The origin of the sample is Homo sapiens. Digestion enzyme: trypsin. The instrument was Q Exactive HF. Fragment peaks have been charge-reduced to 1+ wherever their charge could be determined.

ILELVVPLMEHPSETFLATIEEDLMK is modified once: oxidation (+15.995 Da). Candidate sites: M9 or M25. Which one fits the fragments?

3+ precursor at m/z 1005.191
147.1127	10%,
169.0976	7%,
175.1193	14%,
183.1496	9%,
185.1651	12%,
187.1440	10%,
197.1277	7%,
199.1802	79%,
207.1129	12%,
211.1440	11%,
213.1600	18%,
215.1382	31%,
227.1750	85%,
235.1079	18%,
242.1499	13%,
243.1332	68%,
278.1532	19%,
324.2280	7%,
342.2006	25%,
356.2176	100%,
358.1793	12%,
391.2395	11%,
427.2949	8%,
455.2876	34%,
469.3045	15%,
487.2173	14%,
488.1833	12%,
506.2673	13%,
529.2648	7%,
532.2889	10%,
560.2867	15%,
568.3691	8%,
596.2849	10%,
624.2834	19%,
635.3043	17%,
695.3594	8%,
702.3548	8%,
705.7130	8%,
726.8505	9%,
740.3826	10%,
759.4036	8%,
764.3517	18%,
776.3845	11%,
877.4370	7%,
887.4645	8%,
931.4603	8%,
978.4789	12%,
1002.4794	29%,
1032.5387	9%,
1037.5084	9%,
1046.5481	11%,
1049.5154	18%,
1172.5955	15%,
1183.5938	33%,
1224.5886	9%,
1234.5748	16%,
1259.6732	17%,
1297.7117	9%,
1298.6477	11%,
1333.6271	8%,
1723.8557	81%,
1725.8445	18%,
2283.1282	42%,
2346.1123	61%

Evidence: y2 at 278.1532, y9 at 1049.5154 and y15 at 1723.8557. Fits M9. Does not fit M25. ILELVVPLM[Oxidation]EHPSETFLATIEEDLMK, with M9 as the site.

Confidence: 0.99
Peak labels:
ion	m/z
b3	356.2176
b2	227.1750
y15	1723.8557
a2	199.1802
y20-CH4SO	2283.1282
internal LELV	455.2876
internal ELV	342.2006
internal PLM[Oxidation]EH	624.2834
y2	278.1532
y9	1049.5154
y6	764.3517
y5	635.3043
b4	469.3045
y4	506.2673
internal PLM[Oxidation]	358.1793
y8	978.4789
y3	391.2395
y1	147.1127
b5	568.3691
y7	877.4370